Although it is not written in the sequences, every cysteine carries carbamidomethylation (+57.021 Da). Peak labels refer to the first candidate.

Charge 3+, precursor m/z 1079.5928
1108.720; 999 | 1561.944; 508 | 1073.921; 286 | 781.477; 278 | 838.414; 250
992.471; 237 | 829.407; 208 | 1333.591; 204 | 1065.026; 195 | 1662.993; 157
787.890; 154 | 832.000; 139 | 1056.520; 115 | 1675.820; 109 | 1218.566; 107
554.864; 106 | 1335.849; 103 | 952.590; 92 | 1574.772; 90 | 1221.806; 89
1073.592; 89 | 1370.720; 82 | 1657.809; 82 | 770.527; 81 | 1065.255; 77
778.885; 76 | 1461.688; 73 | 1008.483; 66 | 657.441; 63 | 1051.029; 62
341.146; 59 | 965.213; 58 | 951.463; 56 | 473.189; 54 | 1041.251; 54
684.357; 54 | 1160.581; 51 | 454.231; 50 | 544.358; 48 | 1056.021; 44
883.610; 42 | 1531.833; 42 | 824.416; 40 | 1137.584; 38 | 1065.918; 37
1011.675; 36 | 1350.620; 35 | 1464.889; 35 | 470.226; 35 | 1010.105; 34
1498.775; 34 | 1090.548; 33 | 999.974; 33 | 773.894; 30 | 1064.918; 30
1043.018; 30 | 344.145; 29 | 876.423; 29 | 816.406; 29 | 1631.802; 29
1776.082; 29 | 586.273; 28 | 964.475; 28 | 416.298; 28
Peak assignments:
m/z 416.298: y_3 +LKR
m/z 544.358: y_4 +Q
m/z 657.441: y_5 +L
m/z 770.527: y_6 +L
m/z 883.610: y_7 +I
m/z 1011.675: y_8 +Q
m/z 1108.720: y_9 +P
m/z 554.864: y_9++
m/z 1221.806: y_10 +L
m/z 1335.849: y_11 +N
m/z 1464.889: y_12 +E
m/z 1561.944: y_13 +P
m/z 781.477: y_13++
m/z 1662.993: y_14 +T
m/z 832.000: y_14++
m/z 1776.082: y_15 +I
m/z 952.590: y_16++ +K
m/z 1010.105: y_17++ +D
m/z 965.213: y_24+++
m/z 1041.251: y_26+++ +LD
m/z 344.145: b_3 +DLD
m/z 473.189: b_4 +E
m/z 586.273: b_5 +L
m/z 829.407: b_7 +SR
m/z 992.471: b_8 +Y
m/z 1218.566: b_10 +PE
m/z 1333.591: b_11 +D
m/z 1461.688: b_12 +K
m/z 1574.772: b_13 +I
m/z 787.890: b_13++
m/z 1675.820: b_14 +T
m/z 838.414: b_14++
m/z 951.463: b_16++ +PE
m/z 1008.483: b_17++ +N
m/z 1065.026: b_18++ +L
m/z 1531.833: b_26++
m/z 778.885: b_13-H2O++
m/z 1657.809: b_14-H2O
m/z 999.974: b_17-NH3++
m/z 1056.021: b_18-H2O++
m/z 1056.520: b_18-NH3++
m/z 964.475: a_8
m/z 1073.592: precursor-H2O+++
m/z 1073.921: precursor-NH3+++
m/z 341.146: internal-PEN
m/z 454.231: internal-PENL
m/z 470.226: internal-PEDK
m/z 684.357: internal-PEDKIT
Best match: DLDELSRYPEDKITPENLPQILLQLKR - 99%
Modifications: none
Calculated mass: 3235.7452 Da
Matched intensity: 90%
Backbone bonds with an ion: 22 of 26
Organism: Homo sapiens
Precursor neutral mass: 3235.757 Da

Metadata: Sample organism: Homo sapiens. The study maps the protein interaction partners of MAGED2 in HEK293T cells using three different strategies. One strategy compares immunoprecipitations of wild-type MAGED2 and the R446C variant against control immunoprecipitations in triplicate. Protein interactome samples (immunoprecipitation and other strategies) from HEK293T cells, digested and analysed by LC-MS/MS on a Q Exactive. Conditions of this sample: strain: HEK293T; material: cells; treatment: MAGED2 R446C bait; genotype: MAGED2 R446C. The peptides result from digestion with trypsin. Fragmentation = HCD.